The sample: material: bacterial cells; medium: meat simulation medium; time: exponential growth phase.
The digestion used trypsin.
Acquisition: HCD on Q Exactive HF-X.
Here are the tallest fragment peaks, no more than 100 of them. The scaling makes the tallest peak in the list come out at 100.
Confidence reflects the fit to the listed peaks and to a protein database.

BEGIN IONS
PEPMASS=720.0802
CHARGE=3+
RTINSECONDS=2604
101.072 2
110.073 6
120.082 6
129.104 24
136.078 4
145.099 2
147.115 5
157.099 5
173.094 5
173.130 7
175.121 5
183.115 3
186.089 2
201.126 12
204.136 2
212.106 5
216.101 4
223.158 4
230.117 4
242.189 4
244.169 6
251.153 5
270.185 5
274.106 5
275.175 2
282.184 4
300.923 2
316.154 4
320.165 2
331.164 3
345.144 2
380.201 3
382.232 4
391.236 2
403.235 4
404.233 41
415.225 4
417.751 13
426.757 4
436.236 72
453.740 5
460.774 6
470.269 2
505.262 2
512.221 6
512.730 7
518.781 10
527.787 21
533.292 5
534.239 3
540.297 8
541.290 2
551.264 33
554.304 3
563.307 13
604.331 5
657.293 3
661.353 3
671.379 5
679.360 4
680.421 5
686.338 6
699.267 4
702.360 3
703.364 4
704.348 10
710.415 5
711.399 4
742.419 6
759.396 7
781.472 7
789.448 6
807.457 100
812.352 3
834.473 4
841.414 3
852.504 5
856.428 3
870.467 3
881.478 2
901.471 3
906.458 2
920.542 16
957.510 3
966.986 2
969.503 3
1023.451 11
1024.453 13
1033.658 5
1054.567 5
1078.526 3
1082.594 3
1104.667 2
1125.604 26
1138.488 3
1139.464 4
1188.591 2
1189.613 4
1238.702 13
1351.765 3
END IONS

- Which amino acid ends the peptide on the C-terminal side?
  Lysine, symbol K.

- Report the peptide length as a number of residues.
  It has 22 residues.

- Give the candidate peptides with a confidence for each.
  * GVIKPNATASDAIIPGLHQAGK (99%)

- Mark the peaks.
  {"101.072": "immonium Q", "110.073": "immonium H", "129.104": "a2", "145.099": "int. AT-28", "147.115": "y1", "157.099": "b2", "173.094": "int. AT", "186.089": "int. NA", "204.136": "y2", "212.106": "int. PN", "223.158": "int. LH-28", "242.189": "a3", "251.153": "int. LH", "270.185": "b3", "274.106": "int. ASD", "275.175": "y3", "331.164": "int. ATAS", "345.144": "int. ASDA", "382.232": "b8-18(2+)", "391.236": "b8(2+)", "403.235": "y4", "404.233": "y8(2+)", "417.751": "b9-18(2+)", "426.757": "b9(2+)", "436.236": "int. GLHQ", "460.774": "y9(2+)", "470.269": "b10(2+)", "518.781": "b11-18(2+)", "527.787": "b11(2+)", "533.292": "int. PGLHQ", "540.297": "y5", "554.304": "b12-18(2+)", "563.307": "b12(2+)", "604.331": "int. PGLHQA", "680.421": "b7", "781.472": "b8", "807.457": "y8", "852.504": "b9", "920.542": "y9", "1054.567": "b11", "1104.667": "y11", "1125.604": "b12", "1238.702": "b13", "1351.765": "b14"}

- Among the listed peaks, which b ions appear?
  b2, b3, b7, b8, b9, b10, b11, b12, b13 and b14.

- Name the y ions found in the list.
  y1, y2, y3, y4, y5, y8, y9 and y11.

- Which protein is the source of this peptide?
  Penicillin-binding protein (KII88_04440, A0AB35FZD1, Leuconostoc gelidum), residues 568 to 589 (shared; other genes: 2).